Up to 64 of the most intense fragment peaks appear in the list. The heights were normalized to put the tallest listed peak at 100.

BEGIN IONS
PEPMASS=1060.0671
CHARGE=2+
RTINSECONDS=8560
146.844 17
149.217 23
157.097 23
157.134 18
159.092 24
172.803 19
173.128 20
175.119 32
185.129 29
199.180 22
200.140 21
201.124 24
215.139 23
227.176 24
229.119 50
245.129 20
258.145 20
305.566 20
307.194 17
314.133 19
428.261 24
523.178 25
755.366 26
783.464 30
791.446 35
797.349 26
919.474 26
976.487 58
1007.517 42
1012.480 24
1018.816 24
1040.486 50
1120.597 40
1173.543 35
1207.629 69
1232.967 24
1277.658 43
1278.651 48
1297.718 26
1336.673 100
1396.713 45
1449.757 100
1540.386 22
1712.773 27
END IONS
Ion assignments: 175.119 (y1), 791.446 (y6), 1007.517 (y8), 1120.597 (y9), 1207.629 (y10), 1336.673 (y11), 1449.757 (y12), 229.119 (b2), 783.464 (b7), 201.124 (a2)
Leading candidate: VELEAKLESLTDEINFLR
Confidence in the match: fairly high, 90%
Mods: none; Calculated mass: 2118.1208 Da; Precursor error: -0.6 ppm; Explained intensity: 36%; Bond coverage: 8 of 17; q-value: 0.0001; Measured neutral mass: 2118.120 Da; Order not fixed by the main ion series: V1-E2, L3-K6, T11-D12, E13-L17

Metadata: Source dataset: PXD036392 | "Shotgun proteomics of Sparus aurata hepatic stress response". The sample is from Sparus aurata. Recorded for this sample: material: liver; trial: overcrowding; time: 54 days. Enzyme: trypsin. Source instrument: Q Exactive.